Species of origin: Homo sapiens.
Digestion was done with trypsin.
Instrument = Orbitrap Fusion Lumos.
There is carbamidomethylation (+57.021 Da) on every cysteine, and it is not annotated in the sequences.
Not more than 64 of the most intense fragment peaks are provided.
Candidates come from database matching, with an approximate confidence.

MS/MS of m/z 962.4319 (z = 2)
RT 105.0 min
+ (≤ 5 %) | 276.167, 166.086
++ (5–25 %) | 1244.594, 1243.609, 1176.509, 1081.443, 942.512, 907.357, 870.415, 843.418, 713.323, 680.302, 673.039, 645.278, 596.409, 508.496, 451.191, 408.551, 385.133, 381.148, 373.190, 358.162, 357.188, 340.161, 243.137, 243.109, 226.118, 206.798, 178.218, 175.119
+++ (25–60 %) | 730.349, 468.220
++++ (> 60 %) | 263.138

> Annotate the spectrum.
166.09 y1+; 263.14 y2+; 730.35 y6+; 243.14 b2+; 358.16 b3+; 645.28 b6+; 907.36 b8+; 1081.44 b10+; 373.19 y3-H2O+; 713.32 y6-NH3+; 1176.51 b11-H2O+; 226.12 int(PQ); 243.11 int(QN); 340.16 int(PQN); 468.22 int(PQNQ)

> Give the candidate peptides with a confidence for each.
LEDGTEFDSSLPQNQPF
Probability correct: 0.99

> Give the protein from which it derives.
Peptidyl-prolyl cis-trans isomerase FKBP2 (FKBP2, P26885), residues 60 to 76.

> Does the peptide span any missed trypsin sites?
Missed cleavages: none.